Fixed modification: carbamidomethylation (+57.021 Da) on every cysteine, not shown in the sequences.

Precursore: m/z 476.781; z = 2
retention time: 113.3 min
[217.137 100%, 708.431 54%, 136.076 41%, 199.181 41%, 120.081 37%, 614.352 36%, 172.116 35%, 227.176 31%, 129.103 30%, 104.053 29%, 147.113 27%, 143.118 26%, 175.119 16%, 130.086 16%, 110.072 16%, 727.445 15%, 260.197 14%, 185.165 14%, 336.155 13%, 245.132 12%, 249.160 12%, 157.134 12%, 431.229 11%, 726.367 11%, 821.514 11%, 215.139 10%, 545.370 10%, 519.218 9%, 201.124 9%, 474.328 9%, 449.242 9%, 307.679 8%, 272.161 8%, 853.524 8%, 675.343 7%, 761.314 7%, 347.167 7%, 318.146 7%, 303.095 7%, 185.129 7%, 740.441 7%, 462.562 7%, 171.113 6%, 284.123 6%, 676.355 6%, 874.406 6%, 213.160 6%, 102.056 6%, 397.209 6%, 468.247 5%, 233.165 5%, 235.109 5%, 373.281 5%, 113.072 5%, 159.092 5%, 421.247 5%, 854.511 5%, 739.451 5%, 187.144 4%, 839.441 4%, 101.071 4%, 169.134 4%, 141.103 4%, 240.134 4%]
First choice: MIYATLLK
P(correct): 99%
Molecular formula: C45H77N9O11S
Bond coverage: 7 of 7
Protein's organism: Homo sapiens
Stretches of unproven order: none
Matched peaks: 217.14 (a(2)) | 708.43 (y(6)) | 136.08 (imm Y) | 129.10 (y(1)-H2O) | 104.05 (imm M) | 147.11 (y(1)) | 130.09 (y(1)-NH3) | 260.20 (y(2)) | 336.16 (YAT internal) | 245.13 (b(2)) | 821.51 (y(7)) | 545.37 (y(5)) | 474.33 (y(4)) | 449.24 (IYAT internal) | 318.15 (YAT-H2O internal) | 373.28 (y(3))

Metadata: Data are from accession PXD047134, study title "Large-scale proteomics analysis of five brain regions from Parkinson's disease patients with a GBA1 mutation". Sample from Homo sapiens. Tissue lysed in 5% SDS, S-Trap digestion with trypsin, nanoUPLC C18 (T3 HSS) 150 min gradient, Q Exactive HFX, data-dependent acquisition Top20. Conditions of this sample: material: brain tissue; clinical group: idiopathic Parkinson's disease. Protease used: trypsin. The method of fragmentation was HCD.